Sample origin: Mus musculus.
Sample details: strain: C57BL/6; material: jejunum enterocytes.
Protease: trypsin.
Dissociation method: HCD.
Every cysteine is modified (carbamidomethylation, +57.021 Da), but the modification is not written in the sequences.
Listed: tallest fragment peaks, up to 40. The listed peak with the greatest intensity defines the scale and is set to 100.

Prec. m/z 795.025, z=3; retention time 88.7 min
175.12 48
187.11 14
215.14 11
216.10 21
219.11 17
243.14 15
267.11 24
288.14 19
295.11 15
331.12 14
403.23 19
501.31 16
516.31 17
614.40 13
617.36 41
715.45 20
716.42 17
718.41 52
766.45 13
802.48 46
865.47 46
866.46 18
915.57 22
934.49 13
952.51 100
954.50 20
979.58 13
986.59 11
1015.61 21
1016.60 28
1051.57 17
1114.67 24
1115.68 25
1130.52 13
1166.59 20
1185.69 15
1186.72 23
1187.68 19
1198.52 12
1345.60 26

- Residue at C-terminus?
  Arginine (R)

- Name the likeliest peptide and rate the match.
  YMYDNWESQDVSFTTLVER (99%)

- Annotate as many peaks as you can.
  y1 at 175.12, y3 at 403.23, y4 at 516.31, y5 at 617.36, y6 at 718.41, y7 at 865.47, y8 at 952.51, y9 at 1051.57, y10 at 1166.59, b2 at 295.11, y8-H2O at 934.49, a2 at 267.11, int. VS at 187.11, int. TL at 215.14, int. SQ at 216.10, int. SQD at 331.12

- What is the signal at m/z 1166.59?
  The annotation at m/z 1166.59 is y10, which stands for the last 10 residues (DVSFTTLVER), charge 1+.